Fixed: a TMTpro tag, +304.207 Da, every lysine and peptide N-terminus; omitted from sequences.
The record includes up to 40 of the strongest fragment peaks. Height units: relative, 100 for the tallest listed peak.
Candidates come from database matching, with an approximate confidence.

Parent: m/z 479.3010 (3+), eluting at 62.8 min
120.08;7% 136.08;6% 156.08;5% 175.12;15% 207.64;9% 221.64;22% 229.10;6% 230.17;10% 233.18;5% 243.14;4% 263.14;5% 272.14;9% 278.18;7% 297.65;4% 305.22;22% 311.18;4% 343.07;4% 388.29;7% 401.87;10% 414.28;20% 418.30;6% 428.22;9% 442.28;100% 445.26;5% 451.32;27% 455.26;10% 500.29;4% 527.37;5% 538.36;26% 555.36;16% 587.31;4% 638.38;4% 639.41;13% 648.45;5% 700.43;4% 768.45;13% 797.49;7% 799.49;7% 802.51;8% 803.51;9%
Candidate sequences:
- HILETSK 0.99
Theoretical neutral mass: 1434.8692 Da | Precursor error: +8.4 ppm | Cleavages seen: 6 of 6 | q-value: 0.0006 | Precursor neutral mass: 1434.881 Da | Order taken from the database: none
Peak labels: 221.64 b(1)²⁺; 243.14 int LE; 278.18 b(2)²⁺; 305.22 tag ion; 414.28 a(1); 442.28 b(1); 451.32 y(1); 527.37 a(2); 538.36 y(2); 555.36 b(2); 639.41 y(3); 768.45 y(4); 797.49 b(4)

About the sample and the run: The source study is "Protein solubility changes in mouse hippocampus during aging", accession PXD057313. Taxon: Mus musculus. Conditions of this sample: run type: fraction series; material: hippocampus; fraction: 1. The proteins were cleaved with trypsin. Instrument = Orbitrap Exploris 480; fragmentation = HCD.